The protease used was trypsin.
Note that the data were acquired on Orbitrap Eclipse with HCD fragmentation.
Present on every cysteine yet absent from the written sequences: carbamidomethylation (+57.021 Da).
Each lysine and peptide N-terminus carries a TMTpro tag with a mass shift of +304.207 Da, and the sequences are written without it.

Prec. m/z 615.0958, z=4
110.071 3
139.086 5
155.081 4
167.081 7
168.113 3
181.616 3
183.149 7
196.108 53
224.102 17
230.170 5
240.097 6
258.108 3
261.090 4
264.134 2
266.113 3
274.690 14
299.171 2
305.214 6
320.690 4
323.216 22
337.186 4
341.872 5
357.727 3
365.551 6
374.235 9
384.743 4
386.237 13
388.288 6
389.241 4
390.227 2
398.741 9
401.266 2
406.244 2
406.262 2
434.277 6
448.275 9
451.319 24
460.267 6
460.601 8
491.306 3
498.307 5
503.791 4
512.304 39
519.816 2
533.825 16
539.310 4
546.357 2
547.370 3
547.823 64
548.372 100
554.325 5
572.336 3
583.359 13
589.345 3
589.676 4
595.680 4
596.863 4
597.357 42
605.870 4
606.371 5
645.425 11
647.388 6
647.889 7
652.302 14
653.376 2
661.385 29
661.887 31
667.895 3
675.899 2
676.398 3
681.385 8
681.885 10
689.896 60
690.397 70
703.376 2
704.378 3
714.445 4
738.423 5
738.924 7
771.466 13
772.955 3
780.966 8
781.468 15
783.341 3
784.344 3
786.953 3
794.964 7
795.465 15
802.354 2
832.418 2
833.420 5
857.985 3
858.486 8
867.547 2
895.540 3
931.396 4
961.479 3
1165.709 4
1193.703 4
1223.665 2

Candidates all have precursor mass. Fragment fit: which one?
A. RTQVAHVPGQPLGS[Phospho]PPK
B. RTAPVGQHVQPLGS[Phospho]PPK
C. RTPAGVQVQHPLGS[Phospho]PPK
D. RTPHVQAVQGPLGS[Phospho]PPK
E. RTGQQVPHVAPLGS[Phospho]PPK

RTPHVQAVQGPLGS[Phospho]PPK (D). How many b and y ions match? 11 for A, 9 for B, 9 for C, 19 for D and 9 for E.

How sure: 99%
Assignments:
110.071  immonium H
155.081  int GP
274.690  y2²⁺
299.171  int VQA
305.214  cleaved tag
323.216  y3²⁺
341.872  b6³⁺
357.727  y4-H3PO4²⁺
365.551  b7³⁺
386.237  y5-H3PO4²⁺
390.227  b4-NH3²⁺
398.741  b4²⁺
448.275  b5²⁺
451.319  y1
460.267  b10³⁺
460.601  b10³⁺ 13C
491.306  y7-H3PO4²⁺
503.791  b6-NH3²⁺
512.304  b6²⁺
519.816  y8-H3PO4²⁺
539.310  b7-NH3²⁺
547.823  b7²⁺
548.372  y2
597.357  b8²⁺
645.425  y3
661.385  b9²⁺
661.887  b9²⁺ 13C
681.385  b10-NH3²⁺
681.885  b10-NH3²⁺ 13C
689.896  b10²⁺
690.397  b10²⁺ 13C
714.445  y4-H3PO4
738.423  b11²⁺
738.924  b11²⁺ 13C
771.466  y5-H3PO4
794.964  b12²⁺
857.985  b14-H3PO4²⁺
867.547  a5
895.540  b5
1165.709  a8
1193.703  b8